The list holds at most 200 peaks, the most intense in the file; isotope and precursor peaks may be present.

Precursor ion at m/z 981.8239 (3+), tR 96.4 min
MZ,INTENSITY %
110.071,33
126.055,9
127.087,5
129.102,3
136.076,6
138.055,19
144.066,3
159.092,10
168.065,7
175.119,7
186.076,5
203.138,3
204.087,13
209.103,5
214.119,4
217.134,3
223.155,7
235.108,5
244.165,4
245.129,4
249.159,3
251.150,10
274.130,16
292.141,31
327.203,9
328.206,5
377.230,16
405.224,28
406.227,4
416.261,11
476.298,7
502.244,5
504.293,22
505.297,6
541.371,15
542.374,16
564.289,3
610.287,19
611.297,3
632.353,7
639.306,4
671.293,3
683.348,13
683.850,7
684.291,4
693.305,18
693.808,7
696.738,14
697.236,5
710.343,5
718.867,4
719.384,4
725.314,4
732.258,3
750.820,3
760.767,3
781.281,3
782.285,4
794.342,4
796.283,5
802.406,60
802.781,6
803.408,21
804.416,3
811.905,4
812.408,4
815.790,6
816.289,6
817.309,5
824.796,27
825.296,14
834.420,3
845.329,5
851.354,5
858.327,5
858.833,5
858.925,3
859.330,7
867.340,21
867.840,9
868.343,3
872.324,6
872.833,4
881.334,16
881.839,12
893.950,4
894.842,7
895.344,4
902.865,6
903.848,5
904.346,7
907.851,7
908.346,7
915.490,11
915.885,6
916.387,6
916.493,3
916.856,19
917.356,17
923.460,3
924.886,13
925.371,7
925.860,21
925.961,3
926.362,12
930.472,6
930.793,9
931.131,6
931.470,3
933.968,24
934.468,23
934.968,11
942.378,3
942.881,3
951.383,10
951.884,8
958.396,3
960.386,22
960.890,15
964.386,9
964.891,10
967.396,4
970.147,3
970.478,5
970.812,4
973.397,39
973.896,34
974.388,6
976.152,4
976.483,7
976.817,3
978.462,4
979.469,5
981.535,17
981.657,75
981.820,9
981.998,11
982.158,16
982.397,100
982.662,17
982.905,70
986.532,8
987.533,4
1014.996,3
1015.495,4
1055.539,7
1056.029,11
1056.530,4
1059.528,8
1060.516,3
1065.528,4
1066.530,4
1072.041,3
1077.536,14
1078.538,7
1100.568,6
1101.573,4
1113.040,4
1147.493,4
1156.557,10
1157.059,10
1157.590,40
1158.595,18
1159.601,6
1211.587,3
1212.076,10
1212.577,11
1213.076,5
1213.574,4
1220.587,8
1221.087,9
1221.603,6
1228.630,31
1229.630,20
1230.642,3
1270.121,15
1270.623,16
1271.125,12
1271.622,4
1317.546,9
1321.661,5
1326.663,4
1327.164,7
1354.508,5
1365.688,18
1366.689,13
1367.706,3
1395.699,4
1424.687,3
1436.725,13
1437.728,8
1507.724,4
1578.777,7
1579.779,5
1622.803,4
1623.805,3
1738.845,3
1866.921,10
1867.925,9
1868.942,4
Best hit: GPHLVQSDGSVPFWAHAGNAIPSSDQIR
Est. probability: 99%
Formula: C130H195N39O40; Calculated monoisotopic mass: 2942.4424 Da; Intensity explained: 44%; Bonds covered: 18 of 27; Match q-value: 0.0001; Source protein: Lectin, mannose binding 1 (LMAN1, F1ME46); Protein positions: 112-139; Observed mass: 2942.450 Da
Annotation:
110.071  immonium H
127.087  a2
159.092  immonium W
175.119  y1
209.103  int AH
217.134  int PF-CO
223.155  int HL-CO
245.129  int PF
251.150  int HL
274.130  b3-H2O
292.141  b3
377.230  a4
405.224  b4
406.227  b4 iso1
416.261  y3
476.298  a5
502.244  int PFWA
504.293  b5
505.297  b5 iso1
632.353  b6
639.306  int PFWAH
683.348  y13^2
683.850  y13^2 iso1
710.343  int PFWAHA
718.867  y14^2
719.384  b7
802.406  y7
803.408  y7 iso1
804.416  y7 iso2
811.905  y15^2
812.408  y15^2 iso1
915.490  y8
916.493  y8 iso1
933.968  y17^2
934.468  y17^2 iso1
934.968  y17^2 iso2
976.152  prec-NH3^3
976.483  prec-NH3^3 iso1
976.817  prec-NH3^3 iso2
978.462  b10
979.469  b19^2
981.820  prec^3
982.158  prec^3 iso1
986.532  y9
987.533  y9 iso1
1014.996  b20^2
1015.495  b20^2 iso1
1059.528  b11-H2O
1060.516  b11-NH3
1077.536  b11
1078.538  b11 iso1
1100.568  y10
1101.573  y10 iso1
1113.040  y21^2
1156.557  y22^2
1157.059  y22^2 iso1
1157.590  y11
1158.595  y11 iso1
1159.601  y11 iso2
1212.076  y23-NH3^2
1212.577  y23-NH3^2 iso1
1213.076  y23-NH3^2 iso2
1213.574  y23-NH3^2 iso3
1220.587  y23^2
1221.087  y23^2 iso1
1228.630  y12
1229.630  y12 iso1
1230.642  y12 iso2
1270.121  y24^2
1270.623  y24^2 iso1
1271.125  y24^2 iso2
1271.622  y24^2 iso3
1321.661  b13
1326.663  y25^2
1327.164  y25^2 iso1
1365.688  y13
1366.689  y13 iso1
1436.725  y14
1437.728  y14 iso1
1507.724  b14
1578.777  b15
1579.779  b15 iso1
1622.803  y15
1623.805  y15 iso1
1866.921  y17
1867.925  y17 iso1
1868.942  y17 iso2

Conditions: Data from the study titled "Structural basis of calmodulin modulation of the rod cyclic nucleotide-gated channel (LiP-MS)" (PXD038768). The biological source of the sample is Bos taurus. Experimental condition: material: rod outer segment membranes. Proteolysis: trypsin. MS2 spectra: HCD, acquired on Orbitrap Exploris 480.